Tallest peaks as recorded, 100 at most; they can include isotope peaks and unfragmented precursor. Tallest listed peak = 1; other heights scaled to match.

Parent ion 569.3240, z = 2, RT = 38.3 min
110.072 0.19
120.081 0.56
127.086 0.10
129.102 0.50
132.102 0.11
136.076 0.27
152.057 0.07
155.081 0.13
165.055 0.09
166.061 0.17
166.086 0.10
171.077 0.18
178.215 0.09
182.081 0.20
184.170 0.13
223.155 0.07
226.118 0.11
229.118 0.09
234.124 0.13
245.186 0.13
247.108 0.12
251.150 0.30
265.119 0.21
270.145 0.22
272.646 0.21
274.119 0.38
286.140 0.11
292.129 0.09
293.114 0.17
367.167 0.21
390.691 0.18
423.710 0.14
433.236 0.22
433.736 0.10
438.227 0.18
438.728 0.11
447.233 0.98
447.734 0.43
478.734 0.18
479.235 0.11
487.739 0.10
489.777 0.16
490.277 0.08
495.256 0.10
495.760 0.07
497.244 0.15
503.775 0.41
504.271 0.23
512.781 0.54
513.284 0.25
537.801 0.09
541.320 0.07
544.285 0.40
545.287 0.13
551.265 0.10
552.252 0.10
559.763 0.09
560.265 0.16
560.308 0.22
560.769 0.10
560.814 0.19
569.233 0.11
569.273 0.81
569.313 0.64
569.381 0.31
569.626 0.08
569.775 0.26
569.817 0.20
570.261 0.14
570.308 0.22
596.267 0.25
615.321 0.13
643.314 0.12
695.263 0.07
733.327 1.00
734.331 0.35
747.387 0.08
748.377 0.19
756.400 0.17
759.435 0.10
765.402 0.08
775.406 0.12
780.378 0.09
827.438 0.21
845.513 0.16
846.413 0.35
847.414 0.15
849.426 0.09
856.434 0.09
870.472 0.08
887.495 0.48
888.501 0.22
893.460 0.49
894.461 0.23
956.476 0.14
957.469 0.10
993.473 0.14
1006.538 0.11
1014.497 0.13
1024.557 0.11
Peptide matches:
#1 IHQRETQLI	99%
Chemical formula: C49H84N16O15
Calculated mass: 1136.6302 Da
Precursor error: +2.8 ppm
From protein: Zinc finger protein 624 (ZNF624, Q9P2J8)
Order taken from the database: R4-T6
Assigned peaks: 132.10 is y1 | 245.19 is y2 | 759.44 is y6 | 887.50 is y7 | 1024.56 is y8 | 512.78 is y8^2 | 251.15 is b2 | 765.40 is b6 | 893.46 is b7 | 447.23 is b7^2 | 1006.54 is b8 | 503.78 is b8^2 | 870.47 is y7-17 | 504.27 is y8-17^2 | 747.39 is b6-18 | 748.38 is b6-17 | 438.23 is b7-18^2 | 223.16 is a2 | 551.27 is internal HQRE | 110.07 is immonium H | 438.73 is b7-18^2+i | 447.73 is b7^2+i | 513.28 is y8^2+i | 888.50 is y7+i | 894.46 is b7+i

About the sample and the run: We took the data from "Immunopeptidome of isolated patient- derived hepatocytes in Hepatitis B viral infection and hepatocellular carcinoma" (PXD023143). Organism of origin: Homo sapiens. Recorded for this sample: extract: HLA-I bound peptides (immunoprecipitation). Data were acquired on peptides that had not been treated with a protease. Acquisition: HCD on Orbitrap Fusion Lumos.